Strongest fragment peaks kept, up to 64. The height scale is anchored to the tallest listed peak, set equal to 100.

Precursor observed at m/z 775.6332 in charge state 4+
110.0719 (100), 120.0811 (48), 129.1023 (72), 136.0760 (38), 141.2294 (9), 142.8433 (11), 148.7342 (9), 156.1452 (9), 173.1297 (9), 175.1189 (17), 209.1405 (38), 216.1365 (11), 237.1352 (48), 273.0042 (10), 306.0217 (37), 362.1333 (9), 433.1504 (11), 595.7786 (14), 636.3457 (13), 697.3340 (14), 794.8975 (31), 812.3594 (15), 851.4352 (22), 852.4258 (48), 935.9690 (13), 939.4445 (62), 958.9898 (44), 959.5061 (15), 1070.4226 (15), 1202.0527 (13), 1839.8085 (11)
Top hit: HVM[Oxidation]DVVDEELSKLGLLDNHSSEFNVTR (90%)
Mods: oxidation on M3; Molecular formula: C132H211N37O47S; Calculated monoisotopic mass: 3098.4979 Da; Precursor mass error: +1.9 ppm; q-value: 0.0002; Protein match: Lon protease homolog, mitochondrial (LONP1, P36776); Position in protein: 433-459; Protein's organism: Homo sapiens; Measured neutral mass: 3098.504 Da; Stretches of unproven order: H1-V2, M3-V6, E8-L10, S11-K12, G14-D17, N18-H19, S21-E22, F23-T26
Fragment assignments:
ion	m/z
H immonium	110.0719
F immonium	120.0811
y1	175.1189
a2	209.1405
b2	237.1352
y10++	595.7786
y5	636.3457
b6	697.3340
y14++	794.8975
b7	812.3594
y15++	851.4352
y7	852.4258
y8	939.4445
y17++	958.9898

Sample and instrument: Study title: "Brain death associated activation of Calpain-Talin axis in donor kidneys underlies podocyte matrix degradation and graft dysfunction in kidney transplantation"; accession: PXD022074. Species sampled: Homo sapiens. Experimental condition: run type: fraction series; material: kidney cortex biopsy, pooled; fraction: gel slice 07. Enzyme used for proteolysis: trypsin. Spectra were acquired on Q Exactive HF.